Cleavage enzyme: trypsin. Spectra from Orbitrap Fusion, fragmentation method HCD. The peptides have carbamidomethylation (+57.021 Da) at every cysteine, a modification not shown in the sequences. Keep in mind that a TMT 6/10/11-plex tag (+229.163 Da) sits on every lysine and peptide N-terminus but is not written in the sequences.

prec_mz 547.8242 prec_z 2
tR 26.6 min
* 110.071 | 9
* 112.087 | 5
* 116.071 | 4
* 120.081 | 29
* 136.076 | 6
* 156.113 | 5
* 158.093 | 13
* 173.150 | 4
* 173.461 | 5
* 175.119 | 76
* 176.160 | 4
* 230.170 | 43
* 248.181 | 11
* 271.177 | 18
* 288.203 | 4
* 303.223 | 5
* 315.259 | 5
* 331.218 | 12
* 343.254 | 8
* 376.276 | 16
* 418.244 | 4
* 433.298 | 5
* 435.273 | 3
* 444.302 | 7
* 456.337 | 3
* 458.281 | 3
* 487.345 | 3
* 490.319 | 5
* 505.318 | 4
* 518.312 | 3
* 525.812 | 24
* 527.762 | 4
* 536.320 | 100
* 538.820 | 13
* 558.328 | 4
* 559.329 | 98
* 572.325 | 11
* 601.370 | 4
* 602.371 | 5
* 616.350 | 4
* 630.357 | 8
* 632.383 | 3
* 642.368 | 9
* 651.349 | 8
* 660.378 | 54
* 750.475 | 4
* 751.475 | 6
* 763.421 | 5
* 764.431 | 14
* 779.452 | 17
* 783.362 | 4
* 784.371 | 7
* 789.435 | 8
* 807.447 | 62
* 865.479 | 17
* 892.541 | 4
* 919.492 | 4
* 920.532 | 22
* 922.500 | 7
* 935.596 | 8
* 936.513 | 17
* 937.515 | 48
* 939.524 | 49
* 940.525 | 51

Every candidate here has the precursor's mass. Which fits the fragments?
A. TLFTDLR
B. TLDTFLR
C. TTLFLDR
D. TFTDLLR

B fits best. How many b and y ions does each candidate match? 8 for A, 12 for B, 4 for C and 6 for D.

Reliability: 99%
Fragment annotation: imm R-17 112.087, imm F 120.081, y1-17 158.093, y1 175.119, cleaved tag 230.170, y2-17 271.177, y2 288.203, a1 303.223, b1 331.218, y3-17 418.244, y3 435.273, b2 444.302, y4-18 518.312, y4 536.320, p-18^2 538.820, b3 559.329, a4 632.383, b4-18 642.368, y5 651.349, b4 660.378, y6 764.431, a5 779.452, b5-18 789.435, b5 807.447, a6 892.541, b6 920.532